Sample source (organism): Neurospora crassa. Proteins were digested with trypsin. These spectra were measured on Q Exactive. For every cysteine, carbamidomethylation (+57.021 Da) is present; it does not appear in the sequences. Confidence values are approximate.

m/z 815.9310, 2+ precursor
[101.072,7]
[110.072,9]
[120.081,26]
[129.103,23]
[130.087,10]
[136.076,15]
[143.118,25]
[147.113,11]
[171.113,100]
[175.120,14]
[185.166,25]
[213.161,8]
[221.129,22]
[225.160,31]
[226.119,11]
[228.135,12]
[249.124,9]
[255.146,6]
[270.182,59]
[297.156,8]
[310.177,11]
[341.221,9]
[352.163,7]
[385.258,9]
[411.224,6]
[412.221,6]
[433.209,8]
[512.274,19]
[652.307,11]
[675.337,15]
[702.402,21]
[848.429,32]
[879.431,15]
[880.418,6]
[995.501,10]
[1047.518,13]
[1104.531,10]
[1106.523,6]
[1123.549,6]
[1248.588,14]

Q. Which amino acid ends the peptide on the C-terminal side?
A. Lysine, written K.

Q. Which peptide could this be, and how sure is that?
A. VAVIGSGPAGFYTTYK
P(correct): 0.99
Close rivals: none

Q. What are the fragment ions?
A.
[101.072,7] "unknown"
[110.072,9] "unknown"
[120.081,26] "F immonium"
[129.103,23] "y(1)-H2O"
[130.087,10] "y(1)-NH3"
[136.076,15] "Y immonium"
[143.118,25] "a(2)"
[147.113,11] "y(1)"
[171.113,100] "b(2)"
[175.120,14] "unknown"
[185.166,25] "internal VI-CO"
[213.161,8] "internal VI"
[221.129,22] "unknown"
[225.160,31] "unknown"
[226.119,11] "internal GPA"
[228.135,12] "unknown"
[249.124,9] "unknown"
[255.146,6] "unknown"
[270.182,59] "b(3)"
[297.156,8] "unknown"
[310.177,11] "y(2)"
[341.221,9] "internal AVIG"
[352.163,7] "unknown"
[385.258,9] "unknown"
[411.224,6] "y(3)"
[412.221,6] "unknown"
[433.209,8] "unknown"
[512.274,19] "y(4)"
[652.307,11] "unknown"
[675.337,15] "y(5)"
[702.402,21] "unknown"
[848.429,32] "unknown"
[879.431,15] "y(7)"
[880.418,6] "unknown"
[995.501,10] "unknown"
[1047.518,13] "y(9)"
[1104.531,10] "y(10)"
[1106.523,6] "unknown"
[1123.549,6] "unknown"
[1248.588,14] "y(12)"

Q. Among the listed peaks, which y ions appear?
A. y1, y2, y3, y4, y5, y7, y9, y10 and y12.

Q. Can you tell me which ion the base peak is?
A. That peak, m/z 171.113, is b(2): the first 2 residues (VA), charge 1+.

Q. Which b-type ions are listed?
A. b2 and b3.

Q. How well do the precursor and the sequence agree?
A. The error is +4.4 ppm, given a calculated m/z of 815.9274.